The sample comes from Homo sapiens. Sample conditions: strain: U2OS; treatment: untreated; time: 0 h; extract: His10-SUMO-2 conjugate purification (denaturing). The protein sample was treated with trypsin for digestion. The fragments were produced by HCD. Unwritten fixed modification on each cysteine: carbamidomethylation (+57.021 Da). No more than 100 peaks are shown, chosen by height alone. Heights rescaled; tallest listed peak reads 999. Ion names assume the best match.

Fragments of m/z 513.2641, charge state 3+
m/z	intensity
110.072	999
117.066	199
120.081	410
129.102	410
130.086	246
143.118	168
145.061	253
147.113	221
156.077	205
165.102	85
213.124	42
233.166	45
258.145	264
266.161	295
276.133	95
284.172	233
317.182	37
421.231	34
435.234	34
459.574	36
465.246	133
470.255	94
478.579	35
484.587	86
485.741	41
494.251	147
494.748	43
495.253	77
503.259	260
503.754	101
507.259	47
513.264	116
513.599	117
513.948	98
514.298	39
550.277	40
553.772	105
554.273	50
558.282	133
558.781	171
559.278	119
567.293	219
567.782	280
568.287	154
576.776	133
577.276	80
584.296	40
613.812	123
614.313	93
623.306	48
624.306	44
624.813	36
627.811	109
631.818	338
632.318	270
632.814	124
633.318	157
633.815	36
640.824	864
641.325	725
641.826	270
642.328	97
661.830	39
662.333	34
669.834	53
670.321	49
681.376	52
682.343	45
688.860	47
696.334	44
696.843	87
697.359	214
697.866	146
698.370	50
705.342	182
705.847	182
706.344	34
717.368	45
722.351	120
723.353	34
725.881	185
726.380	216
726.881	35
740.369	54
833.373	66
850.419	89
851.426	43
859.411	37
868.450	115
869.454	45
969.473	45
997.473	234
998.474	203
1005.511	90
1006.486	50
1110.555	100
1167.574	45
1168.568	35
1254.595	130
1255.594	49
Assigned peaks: 147.113 -> y_1 +K | 284.172 -> y_2 +H | 421.231 -> y_3 +H | 584.296 -> y_4 +Y | 868.450 -> y_6 +QR | 1005.511 -> y_7 +H | 503.259 -> y_7 2+ | 567.293 -> y_8 2+ +Q | 640.824 -> y_9 2+ +F | 697.359 -> y_10 2+ +L | 465.246 -> y_10 3+ | 725.881 -> y_11 2+ +G | 145.061 -> b_2 +SG | 258.145 -> b_3 +L | 670.321 -> b_6 +FQH | 1254.595 -> b_10 | 627.811 -> b_10 2+ | 696.334 -> b_11 2+ +H | 129.102 -> y_1-H2O | 130.086 -> y_1-NH3 | 266.161 -> y_2-H2O | 558.781 -> y_8-NH3 2+ | 688.860 -> y_10-NH3 2+ | 717.368 -> y_11-NH3 2+ | 550.277 -> b_9-H2O 2+ | 117.066 -> a_2 | 507.259 -> precursor-H2O 3+ | 513.264 -> precursor 3+ | 276.133 -> int(FQ) | 110.072 -> immonium H | 120.081 -> immonium F | 513.599 -> precursor 3+ 13C | 559.278 -> y_8-NH3 2+ 13C | 641.325 -> y_9 2+ 13C | 641.826 -> y_9 2+ 13C2 | 642.328 -> y_9 2+ 13C3 | 697.866 -> y_10 2+ 13C | 698.370 -> y_10 2+ 13C2 | 726.380 -> y_11 2+ 13C | 726.881 -> y_11 2+ 13C2 | 869.454 -> y_6 13C | 1255.594 -> b_10 13C
Peptide call: SGLFQHQRYHHK (0.99)
Calculated mass: 1536.7698 Da | Precursor mass error: +0.4 ppm | Protein match: Zinc finger and SCAN domain-containing protein 26 (ZSCAN26, Q16670) | Position in protein: 463-474 | Species: Homo sapiens | Precursor neutral mass: 1536.770 Da | Order not shown by the fragments: Q7-R8